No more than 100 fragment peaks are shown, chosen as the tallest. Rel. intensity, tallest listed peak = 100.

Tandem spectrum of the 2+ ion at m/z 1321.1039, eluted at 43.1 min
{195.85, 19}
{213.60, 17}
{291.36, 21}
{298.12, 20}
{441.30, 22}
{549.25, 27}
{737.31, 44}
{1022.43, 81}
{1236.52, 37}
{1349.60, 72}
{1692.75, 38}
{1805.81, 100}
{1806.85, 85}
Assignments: y16 (1805.81), y9 (1022.43), y12 (1349.60), b6 (737.31), y15 (1692.75), y11 (1236.52), y5 (549.25)
Match: MGLC(+57.02)FQVLDDIIDVTQDEEESGK
Match probability: 0.90
Molecular formula: C111H177N27O43S2
Error: -0.1 ppm
Matched intensity: 68%
Bond coverage: 7 of 22
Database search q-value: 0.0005
Neutral mass: 2640.193 Da

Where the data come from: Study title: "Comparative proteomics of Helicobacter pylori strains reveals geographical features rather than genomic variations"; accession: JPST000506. Sample conditions: organism: Helicobacter pylori. The digesting enzyme was trypsin.